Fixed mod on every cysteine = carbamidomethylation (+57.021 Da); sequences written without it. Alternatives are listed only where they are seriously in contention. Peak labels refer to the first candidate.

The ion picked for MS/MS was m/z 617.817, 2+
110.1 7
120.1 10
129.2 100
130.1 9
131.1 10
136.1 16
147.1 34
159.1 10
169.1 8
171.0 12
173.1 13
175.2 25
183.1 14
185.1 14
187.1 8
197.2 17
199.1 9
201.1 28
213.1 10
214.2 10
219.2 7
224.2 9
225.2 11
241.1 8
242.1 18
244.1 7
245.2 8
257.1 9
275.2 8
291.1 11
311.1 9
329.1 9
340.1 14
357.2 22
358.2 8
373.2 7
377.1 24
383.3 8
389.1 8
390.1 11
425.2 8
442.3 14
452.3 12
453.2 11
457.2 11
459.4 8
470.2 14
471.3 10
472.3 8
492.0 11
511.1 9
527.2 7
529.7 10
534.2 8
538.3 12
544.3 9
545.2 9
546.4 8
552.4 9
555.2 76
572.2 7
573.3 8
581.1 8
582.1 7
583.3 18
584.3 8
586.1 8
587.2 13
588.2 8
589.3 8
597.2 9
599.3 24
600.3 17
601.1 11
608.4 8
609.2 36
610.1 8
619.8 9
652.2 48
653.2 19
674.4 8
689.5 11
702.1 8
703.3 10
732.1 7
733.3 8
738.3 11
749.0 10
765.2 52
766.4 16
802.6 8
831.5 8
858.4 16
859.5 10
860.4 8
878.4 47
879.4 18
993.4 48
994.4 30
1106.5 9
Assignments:
175.2  y1 +R
377.1  y3 +AM
652.2  y5 +CD
765.2  y6 +I
383.3  y6²⁺
878.4  y7 +L
993.4  y8 +D
1106.5  y9 +L
242.1  b2 +KL
357.2  b3 +D
470.2  b4 +L
583.3  b5 +I
858.4  b7 +CD
224.2  b2-H2O
225.2  b2-NH3
340.1  b3-NH3
452.3  b4-H2O
329.1  a3
442.3  a4
609.2  parent-H2O²⁺
584.3  b5 13C
653.2  y5 13C
766.4  y6 13C
859.5  b7 13C
879.4  y7 13C
994.4  y8 13C
Proposed sequence: KLDLICDAMR [99%]
Modified residues: only the fixed ones
Chemical formula: C51H91N15O16S2
Matched intensity: 38%
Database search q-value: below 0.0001
Order not fixed by the main ion series: C6-D7, A8-M9

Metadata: Sampled organism(s): Mus musculus. Conditions of this sample: material: foetal testis; time: embryonic day 16.5; genotype: wild type; treatment: benzonase; extract: anti-HA immunoprecipitation. The digestion used trypsin. Acquisition details: instrument Orbitrap Fusion Lumos, fragmentation HCD. Fragment masses are of low resolution, good to about 0.5 m/z.